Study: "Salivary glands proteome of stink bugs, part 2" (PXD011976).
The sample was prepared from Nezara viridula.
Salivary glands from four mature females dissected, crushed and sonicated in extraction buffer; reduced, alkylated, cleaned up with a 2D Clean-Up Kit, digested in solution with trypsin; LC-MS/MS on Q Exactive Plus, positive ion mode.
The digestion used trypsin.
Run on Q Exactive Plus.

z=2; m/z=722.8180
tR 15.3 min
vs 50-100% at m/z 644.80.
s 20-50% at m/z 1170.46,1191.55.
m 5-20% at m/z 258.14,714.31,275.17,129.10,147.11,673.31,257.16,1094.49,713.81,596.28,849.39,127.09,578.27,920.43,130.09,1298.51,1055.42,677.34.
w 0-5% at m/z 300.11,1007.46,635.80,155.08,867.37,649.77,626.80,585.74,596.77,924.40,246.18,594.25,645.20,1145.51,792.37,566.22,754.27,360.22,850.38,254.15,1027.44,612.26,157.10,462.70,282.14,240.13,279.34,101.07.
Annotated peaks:
y(1) +K	147.11
y(2) +Q	275.17
y(5) +GMD	578.27
y(10)	1145.51
b(2) +C[Pyro-carbamidomethyl]R	300.11
b(4) +HE	566.22
b(7) +STL	867.37
b(8) +G	924.40
b(8)++	462.70
b(9) +M	1055.42
b(10) +D	1170.46
b(10)++	585.74
b(11) +Q	1298.51
b(11)++	649.77
y(1)-H2O	129.10
y(1)-NH3	130.09
y(2)-H2O	257.16
y(2)-NH3	258.14
a(9)	1027.44
precursor-H2O++	713.81
precursor-NH3++	714.31
Imm-Q	101.07
Proposed sequence: C[Pyro-carbamidomethyl]RHESTLGMDQK (fair)
Neutral mass: 1443.621 Da